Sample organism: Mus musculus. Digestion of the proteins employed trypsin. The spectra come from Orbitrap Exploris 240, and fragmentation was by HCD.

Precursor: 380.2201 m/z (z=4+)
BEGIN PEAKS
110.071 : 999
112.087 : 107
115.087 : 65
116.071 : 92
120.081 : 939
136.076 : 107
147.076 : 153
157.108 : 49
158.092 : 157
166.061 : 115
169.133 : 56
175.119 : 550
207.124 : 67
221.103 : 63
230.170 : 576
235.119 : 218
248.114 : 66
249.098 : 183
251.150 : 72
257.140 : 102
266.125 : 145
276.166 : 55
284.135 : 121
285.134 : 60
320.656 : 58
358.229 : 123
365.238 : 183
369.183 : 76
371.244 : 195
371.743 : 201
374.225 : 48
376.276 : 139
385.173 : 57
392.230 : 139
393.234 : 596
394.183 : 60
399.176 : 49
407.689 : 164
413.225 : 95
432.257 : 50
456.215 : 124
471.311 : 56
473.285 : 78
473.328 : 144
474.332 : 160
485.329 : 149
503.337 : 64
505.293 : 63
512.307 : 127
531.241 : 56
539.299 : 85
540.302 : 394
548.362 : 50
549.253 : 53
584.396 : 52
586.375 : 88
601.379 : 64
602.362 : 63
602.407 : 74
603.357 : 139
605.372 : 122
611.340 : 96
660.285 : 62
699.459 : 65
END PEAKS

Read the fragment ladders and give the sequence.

In neutral form, the 4+ precursor at m/z 380.2201 has a mass of 1516.851 Da.

y-ion ladder, read starting at the C-terminus, from H2O plus a proton (19.018):
y1 175.119: +156.101 = R
y2 276.166: +101.047 = T
y3 413.225: +137.059 = H
Difference between MH+ and the last y ion: 1104.63 = an open gap

Start at 1.007 (a proton) and follow the b series from the N-terminus:
b1 358.229: +357.222 = Q with the terminal +229.16
b2 505.293: +147.064 = F

Across the two ladders, b 505.293 to the complement of y 413.225: 600.35 = an open gap

That gives (tmt)-QF(600.35 Da)HTR; these steps do not settle the rest.

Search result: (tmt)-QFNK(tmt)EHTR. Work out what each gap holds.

- NK(tmt)E: calculated 600.343, observed 600.35
Calculated mass 1516.852 Da; observed 1516.851 Da.

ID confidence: 99%
Annotation: {"110.071": "imm(H)", "112.087": "imm(R-NH3)", "120.081": "imm(F)", "157.108": "y1-H2O", "158.092": "y1-NH3", "175.119": "y1", "230.170": "tag ion", "276.166": "y2", "358.229": "b1", "413.225": "y3", "505.293": "b2"}